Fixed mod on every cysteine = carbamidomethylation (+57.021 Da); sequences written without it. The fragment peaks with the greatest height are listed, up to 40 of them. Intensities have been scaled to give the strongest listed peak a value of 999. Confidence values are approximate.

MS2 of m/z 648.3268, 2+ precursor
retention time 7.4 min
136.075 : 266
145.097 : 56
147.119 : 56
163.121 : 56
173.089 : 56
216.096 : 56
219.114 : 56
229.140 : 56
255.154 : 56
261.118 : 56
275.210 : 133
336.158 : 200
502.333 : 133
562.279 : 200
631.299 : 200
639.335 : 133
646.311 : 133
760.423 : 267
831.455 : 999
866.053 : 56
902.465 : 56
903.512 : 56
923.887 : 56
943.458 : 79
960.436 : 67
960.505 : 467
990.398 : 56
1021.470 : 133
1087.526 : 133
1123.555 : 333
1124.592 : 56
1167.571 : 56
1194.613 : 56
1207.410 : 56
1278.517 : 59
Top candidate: TAYEAEENLKK
Certainty: secure, 99%
Calculated monoisotopic mass: 1294.6405 Da
Precursor mass error: -1.1 ppm
Share of listed intensity explained: 68%
Backbone bonds with an ion: 7 of 10
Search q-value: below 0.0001
Precursor neutral mass: 1294.639 Da
Fragment annotation:
immonium Y	136.08
a2+	145.10
b2+	173.09
y2+	275.21
b3+	336.16
y4+	502.33
y9++	562.28
parent-H2O++	639.34
y6+	760.42
y7+	831.46
y8-NH3+	943.46
y8+	960.51
y9+	1123.56
y10+	1194.61

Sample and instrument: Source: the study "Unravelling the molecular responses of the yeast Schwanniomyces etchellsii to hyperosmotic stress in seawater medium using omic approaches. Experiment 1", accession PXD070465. The sample: organism: Schwanniomyces etchellsii; strain: CECT 11406; material: yeast cells. The protease used was trypsin. Spectrometer: TripleTOF 6600+.